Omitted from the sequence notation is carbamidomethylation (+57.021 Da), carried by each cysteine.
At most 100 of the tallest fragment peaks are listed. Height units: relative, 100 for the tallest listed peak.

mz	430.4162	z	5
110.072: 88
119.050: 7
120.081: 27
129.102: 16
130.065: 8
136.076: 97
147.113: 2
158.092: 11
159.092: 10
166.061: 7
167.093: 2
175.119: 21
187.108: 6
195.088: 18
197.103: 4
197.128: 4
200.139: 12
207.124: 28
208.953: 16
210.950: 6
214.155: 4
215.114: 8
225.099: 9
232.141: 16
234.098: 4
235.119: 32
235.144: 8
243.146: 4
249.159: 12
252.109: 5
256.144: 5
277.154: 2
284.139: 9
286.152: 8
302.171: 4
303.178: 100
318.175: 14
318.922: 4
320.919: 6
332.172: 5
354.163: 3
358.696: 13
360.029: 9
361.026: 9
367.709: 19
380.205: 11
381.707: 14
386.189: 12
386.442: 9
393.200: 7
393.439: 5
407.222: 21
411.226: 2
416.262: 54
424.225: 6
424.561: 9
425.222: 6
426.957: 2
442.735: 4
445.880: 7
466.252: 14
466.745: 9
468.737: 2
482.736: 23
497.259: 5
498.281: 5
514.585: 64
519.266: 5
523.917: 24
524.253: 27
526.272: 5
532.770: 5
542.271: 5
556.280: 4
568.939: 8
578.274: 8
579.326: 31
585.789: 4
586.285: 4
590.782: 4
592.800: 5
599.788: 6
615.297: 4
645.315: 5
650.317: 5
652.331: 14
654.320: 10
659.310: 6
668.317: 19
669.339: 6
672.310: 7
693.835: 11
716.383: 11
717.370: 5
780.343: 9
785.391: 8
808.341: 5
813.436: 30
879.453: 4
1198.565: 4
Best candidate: HGGKPWVSDFSHPHYLAGR
Est. probability: 99%
PTMs: none
Elemental formula: C99H138N30O25
Bond coverage: 16 of 18
Protein match: Cytosolic non-specific dipeptidase (CNDP2, Q96KP4)
Position in protein: 380-398
Measured neutral mass: 2147.045 Da
Peaks accounted for: y1 (175.119), y2 (232.141), y3 (303.178), y4 (416.262), y5 (579.326), y6 (716.383), y6++ (358.696), y7 (813.436), y7++ (407.222), y9++ (519.266), y10++ (592.800), y11++ (650.317), y12++ (693.835), b2 (195.088), b3 (252.109), b4 (380.205), b6++ (332.172), b7++ (381.707), b8++ (425.222), b9++ (482.736), b11 (1198.565), b11++ (599.788), b12++ (668.317), b12+++ (445.880), b14+++ (523.917), b15+++ (578.274), y1-NH3 (158.092), y2-NH3 (215.114), y3-NH3 (286.152), b3-H2O (234.098), b11-H2O++ (590.782), b12-H2O++ (659.310), a2 (167.093), int VS (187.108), int SH-CO (197.103), int HP-CO (207.124), int SH (225.099), int HP (235.119), int GGK (243.146), int YL-CO (249.159), int PW-CO (256.144), int YL (277.154), int PW (284.139), imm H (110.072), imm F (120.081), imm Y (136.076), imm W (159.092), b14+++ isotope (524.253)

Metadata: The sample derives from Homo sapiens. The technique used to fragment the peptides was HCD.